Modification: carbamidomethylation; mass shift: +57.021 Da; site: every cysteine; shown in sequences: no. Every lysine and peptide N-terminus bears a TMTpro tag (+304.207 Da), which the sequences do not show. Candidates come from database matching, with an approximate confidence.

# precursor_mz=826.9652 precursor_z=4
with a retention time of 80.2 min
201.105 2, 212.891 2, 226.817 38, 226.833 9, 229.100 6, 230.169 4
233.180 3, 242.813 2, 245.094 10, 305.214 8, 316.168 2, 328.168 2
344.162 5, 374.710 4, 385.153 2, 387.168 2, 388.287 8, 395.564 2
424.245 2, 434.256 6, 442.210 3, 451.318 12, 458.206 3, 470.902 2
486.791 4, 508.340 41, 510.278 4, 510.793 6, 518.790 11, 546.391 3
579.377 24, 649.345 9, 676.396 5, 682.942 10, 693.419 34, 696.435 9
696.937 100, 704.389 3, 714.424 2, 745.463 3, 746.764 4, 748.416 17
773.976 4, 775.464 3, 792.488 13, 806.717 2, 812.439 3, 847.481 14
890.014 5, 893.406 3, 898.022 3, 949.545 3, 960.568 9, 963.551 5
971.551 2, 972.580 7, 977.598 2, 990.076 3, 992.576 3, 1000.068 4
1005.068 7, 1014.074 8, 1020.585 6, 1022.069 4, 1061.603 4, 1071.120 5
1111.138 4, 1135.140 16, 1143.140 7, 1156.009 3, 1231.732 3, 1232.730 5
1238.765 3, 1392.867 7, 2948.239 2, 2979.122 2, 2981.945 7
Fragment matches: y1 +K (451.32), y2 +G (508.34), y3 +A (579.38), y4 +N (693.42), y5 +V (792.49), y7 +PM (1020.59), y7 2+ (510.79), b1 +E (434.26), b3 +TN (649.35), b4 +V (748.42), b5 +V (847.48), b6 +L (960.57), b7 +K (1392.87), b7 2+ (696.94), b8 2+ +P (745.46), b9 2+ +G (773.98), b11 2+ +M[+15.9949]T (898.02), b12 2+ +F (971.55), b13 2+ +T (1022.07), b15 2+ +IE (1143.14), y4-NH3 (676.40), y5-NH3 (775.46), int PM-CO (201.11), int PM (229.10), int PMV (328.17), int PMVN (442.21), int LK (546.39), intact tag (305.21)
Call: ETNVVLKPGM[+15.9949]TFTIEPMVNAGK, probability 85%; ETNVVLKPGMTFTIEPM[+15.9949]VNAGK, probability 10%
Chemical formula: C129[13C]21H249N29[15N]6O42S2 | Calculated mass: 3303.8392 Da | Precursor mass error: -2.3 ppm | Matched intensity: 58% | Bond coverage: 17 of 21 | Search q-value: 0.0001 | Observed mass: 3303.832 Da

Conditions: Proteolytic enzyme: trypsin. Source instrument: Orbitrap Fusion Lumos.